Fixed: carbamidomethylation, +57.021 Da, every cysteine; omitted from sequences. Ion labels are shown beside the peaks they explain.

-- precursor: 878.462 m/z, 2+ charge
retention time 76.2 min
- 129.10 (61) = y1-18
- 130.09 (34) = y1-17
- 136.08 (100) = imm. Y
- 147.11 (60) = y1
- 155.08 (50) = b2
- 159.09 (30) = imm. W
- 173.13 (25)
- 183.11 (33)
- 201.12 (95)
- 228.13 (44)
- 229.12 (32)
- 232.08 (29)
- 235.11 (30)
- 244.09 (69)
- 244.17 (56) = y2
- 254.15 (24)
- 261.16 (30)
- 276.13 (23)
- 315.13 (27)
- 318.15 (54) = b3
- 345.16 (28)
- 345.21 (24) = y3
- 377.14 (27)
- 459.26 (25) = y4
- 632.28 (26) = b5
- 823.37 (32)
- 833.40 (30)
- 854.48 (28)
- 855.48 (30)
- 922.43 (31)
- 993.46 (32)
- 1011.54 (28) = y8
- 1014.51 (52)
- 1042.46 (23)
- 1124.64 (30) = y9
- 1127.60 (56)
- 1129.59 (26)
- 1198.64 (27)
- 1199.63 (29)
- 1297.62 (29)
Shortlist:
* PGYWQLYYLLNTPK, probability 98%
Modifications: none; Calculated mass: 1754.9032 Da; Residues the ladder does not order: P1-G2, W4-Q5, Y7-L10

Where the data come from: Digest: trypsin. Acquired with HCD fragmentation.